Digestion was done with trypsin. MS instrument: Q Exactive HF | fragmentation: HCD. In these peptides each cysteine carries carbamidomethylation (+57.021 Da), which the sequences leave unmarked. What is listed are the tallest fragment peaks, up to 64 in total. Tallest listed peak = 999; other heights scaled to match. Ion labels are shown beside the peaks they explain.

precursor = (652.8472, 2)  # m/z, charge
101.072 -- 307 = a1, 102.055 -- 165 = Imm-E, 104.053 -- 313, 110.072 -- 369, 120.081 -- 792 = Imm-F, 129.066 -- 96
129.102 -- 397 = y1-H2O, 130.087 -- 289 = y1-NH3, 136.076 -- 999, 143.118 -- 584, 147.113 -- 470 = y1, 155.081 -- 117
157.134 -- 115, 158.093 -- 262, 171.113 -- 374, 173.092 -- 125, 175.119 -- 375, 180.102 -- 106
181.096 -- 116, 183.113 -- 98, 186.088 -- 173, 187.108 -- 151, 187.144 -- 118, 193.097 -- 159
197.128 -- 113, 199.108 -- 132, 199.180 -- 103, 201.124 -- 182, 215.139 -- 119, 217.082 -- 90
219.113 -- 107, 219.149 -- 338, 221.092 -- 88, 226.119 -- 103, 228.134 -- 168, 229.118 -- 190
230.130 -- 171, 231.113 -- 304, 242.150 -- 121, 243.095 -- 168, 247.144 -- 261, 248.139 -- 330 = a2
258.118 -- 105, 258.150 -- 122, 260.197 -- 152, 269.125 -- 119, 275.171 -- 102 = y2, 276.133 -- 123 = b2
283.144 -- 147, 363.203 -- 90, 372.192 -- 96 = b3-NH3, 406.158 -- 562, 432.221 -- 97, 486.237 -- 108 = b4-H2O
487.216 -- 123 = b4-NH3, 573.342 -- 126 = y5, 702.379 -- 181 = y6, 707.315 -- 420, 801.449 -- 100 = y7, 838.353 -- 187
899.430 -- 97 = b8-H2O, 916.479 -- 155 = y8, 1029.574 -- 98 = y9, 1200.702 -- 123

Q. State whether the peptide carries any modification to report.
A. No, nothing to report.

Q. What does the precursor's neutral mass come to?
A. Neutral mass: 1303.680 Da; formula: (m/z − 1.00728) × 2.

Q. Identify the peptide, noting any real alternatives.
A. QFLDVEANLQK (prob. 99%)

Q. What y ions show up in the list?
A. y1, y2, y5, y6, y7, y8 and y9.